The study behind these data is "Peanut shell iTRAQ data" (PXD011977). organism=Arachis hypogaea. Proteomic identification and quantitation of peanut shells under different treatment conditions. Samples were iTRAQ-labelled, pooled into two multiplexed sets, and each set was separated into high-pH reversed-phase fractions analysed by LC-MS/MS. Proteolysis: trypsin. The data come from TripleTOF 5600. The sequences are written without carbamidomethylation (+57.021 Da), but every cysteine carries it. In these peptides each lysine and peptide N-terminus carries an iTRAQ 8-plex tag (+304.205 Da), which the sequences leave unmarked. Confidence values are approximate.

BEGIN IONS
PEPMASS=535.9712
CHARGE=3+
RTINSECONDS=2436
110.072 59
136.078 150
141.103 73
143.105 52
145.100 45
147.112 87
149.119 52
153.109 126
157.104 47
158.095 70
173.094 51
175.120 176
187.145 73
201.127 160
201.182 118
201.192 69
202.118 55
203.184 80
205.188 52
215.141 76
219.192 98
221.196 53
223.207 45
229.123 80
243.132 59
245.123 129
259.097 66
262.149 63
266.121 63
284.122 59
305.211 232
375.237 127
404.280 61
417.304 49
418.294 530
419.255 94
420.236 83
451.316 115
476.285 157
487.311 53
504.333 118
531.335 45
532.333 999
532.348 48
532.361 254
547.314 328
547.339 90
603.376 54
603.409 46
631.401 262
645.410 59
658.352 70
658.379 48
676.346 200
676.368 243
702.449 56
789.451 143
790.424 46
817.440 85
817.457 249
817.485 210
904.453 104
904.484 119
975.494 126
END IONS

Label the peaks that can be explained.
y(1) 175.120
y(2) 262.149
y(3) 375.237
y(4) 476.285
y(5) 547.314
y(6) 676.368
y(7) 789.451
y(8) 904.484
y(9) 975.494
b(1) 418.294
b(2) 532.333
b(3) 631.401
b(4) 702.449
b(5) 817.485
y(1)-NH3 158.095
y(2)-NH3 245.123
y(6)-H2O 658.352
a(3) 603.409
internal AT 173.094
internal TL-CO 187.145
internal TL 215.141

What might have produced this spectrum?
{"LNVADIEATLSR": "near certain, 99%"}

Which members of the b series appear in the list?
b1, b2, b3, b4 and b5.

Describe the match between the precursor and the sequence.
From the calculated m/z, 535.9753, an error of -7.6 ppm follows.

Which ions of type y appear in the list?
y1, y2, y3, y4, y5, y6, y7, y8 and y9.